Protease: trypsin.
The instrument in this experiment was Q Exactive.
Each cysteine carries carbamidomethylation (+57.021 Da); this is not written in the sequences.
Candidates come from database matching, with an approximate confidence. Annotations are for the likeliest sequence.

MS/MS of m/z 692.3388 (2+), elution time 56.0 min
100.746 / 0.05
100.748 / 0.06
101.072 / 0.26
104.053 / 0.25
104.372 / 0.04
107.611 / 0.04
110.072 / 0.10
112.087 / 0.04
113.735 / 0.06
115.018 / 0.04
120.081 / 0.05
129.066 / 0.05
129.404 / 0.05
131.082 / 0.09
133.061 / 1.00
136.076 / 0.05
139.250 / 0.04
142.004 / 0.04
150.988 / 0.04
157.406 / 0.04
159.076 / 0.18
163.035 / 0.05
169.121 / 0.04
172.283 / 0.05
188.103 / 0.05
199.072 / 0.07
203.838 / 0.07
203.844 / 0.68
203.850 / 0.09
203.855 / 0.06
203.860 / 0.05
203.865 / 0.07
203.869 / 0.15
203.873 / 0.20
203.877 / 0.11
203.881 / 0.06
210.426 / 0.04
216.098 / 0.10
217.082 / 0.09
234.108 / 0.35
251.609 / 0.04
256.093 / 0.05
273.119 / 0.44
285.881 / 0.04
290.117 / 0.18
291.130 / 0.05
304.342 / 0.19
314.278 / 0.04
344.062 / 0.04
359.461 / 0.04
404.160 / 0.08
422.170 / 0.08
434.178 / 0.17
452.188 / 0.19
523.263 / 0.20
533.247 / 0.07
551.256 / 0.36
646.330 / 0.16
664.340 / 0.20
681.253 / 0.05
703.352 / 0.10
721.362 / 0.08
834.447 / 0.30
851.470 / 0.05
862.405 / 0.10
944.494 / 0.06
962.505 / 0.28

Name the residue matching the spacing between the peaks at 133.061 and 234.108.
The peaks are 101.047 apart, matching threonine (T) with residue mass 101.048.

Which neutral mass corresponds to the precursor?
It is 1382.663 Da, since (m/z − 1.00728) × 2 gives that value.

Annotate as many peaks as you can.
Imm-Q (101.072); Imm-M (104.053); Imm-H (110.072); y1 (133.061); a2 (159.076); y2-H2O (216.098); y2-NH3 (217.082); y2 (234.108); y3-H2O (273.119); int(MGT) (290.117); y3 (291.130); y4-H2O (404.160); y4 (422.170); b4-H2O (434.178); b4 (452.188); a5 (523.263); b5-H2O (533.247); b5 (551.256); b6-H2O (646.330); b6 (664.340); b7-H2O (703.352); b7 (721.362); b8 (834.447); b9-H2O (944.494); b9 (962.505)

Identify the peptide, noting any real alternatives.
EGQHVIGLQMGTN [99%]

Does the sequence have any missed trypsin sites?
No site was missed.